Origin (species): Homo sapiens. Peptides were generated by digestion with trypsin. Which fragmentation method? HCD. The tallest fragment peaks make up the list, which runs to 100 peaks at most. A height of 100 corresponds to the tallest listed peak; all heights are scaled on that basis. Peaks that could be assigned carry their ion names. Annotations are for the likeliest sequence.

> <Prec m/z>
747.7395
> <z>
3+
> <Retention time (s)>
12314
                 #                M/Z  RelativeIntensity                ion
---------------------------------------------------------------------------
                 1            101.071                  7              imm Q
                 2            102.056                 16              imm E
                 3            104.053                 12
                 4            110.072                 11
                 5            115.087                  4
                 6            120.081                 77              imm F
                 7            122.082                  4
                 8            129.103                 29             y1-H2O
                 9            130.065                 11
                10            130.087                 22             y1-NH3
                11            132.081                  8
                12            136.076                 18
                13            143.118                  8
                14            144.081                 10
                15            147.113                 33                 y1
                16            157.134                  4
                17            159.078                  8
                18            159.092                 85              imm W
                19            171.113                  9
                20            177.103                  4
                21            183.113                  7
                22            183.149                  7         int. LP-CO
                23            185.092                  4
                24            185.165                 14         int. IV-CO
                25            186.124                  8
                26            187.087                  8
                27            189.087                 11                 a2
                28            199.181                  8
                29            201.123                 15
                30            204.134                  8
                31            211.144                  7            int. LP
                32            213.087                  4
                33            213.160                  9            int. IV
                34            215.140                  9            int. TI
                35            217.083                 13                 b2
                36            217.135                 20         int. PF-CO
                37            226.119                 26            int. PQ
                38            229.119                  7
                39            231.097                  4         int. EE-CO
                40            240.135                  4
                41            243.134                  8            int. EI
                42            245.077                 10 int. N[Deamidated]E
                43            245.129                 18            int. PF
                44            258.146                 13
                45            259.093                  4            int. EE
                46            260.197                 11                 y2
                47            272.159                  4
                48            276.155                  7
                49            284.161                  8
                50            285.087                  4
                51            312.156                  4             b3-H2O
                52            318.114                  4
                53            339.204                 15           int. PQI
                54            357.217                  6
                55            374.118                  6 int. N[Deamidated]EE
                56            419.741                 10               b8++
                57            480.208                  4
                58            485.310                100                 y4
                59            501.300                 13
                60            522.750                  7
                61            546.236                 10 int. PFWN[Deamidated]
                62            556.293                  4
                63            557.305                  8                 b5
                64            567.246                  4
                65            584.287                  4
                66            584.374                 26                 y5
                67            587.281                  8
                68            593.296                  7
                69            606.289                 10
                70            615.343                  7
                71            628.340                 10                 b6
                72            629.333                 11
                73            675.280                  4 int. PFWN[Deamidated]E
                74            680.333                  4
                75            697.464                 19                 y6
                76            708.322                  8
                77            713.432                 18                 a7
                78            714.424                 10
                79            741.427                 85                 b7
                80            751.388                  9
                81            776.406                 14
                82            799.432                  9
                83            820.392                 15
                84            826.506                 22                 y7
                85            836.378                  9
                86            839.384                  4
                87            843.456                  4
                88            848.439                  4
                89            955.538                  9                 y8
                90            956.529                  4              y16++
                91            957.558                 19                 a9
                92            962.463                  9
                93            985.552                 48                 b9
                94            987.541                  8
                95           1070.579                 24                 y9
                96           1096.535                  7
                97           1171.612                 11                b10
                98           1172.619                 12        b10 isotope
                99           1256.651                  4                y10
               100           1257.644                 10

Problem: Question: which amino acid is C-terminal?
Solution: Residue: lysine (K).

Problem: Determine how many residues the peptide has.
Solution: Peptide length = 19 residues.

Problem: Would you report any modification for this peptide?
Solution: Yes, it is modified: deamidation on N11.

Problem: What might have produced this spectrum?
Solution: DTIARALPFWN[Deamidated]EEIVPQIK (99%)